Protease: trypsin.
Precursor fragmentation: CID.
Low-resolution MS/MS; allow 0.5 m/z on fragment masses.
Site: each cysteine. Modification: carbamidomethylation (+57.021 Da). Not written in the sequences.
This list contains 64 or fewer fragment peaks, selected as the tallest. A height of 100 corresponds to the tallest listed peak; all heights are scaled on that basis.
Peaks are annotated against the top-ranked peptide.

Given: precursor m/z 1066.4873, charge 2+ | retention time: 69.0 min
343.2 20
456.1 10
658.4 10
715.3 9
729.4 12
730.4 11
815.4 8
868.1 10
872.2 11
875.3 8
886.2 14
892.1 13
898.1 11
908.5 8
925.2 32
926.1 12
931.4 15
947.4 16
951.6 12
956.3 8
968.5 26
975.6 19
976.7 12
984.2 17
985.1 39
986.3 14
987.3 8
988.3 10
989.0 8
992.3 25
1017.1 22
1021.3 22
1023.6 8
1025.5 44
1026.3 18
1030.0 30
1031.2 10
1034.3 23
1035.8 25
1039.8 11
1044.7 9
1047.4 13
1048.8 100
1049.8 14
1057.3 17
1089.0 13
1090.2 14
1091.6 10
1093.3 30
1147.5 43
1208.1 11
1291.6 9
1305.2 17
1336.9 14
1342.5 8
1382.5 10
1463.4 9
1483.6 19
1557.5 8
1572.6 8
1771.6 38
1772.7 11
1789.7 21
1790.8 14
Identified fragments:
343.2 → y3
658.4 → y6
729.4 → y7
1057.3 → parent-H2O++
1147.5 → y11
1557.5 → b14-H2O
1572.6 → y14
1789.7 → b16
1790.8 → b16 M+1
Possible sequences:
* AMLDEYYVGDMDATTIPAR, high, 99%
Modified residues: none
Formula: C92H142N22O32S2
Mass error: -0.1 ppm
Matched intensity: 14%
Backbone bonds with an ion: 5 of 18
Measured neutral mass: 2130.960 Da
Order not shown by the fragments: A1-E5, Y6-V8, G9-D12, T14-I16, P17-R19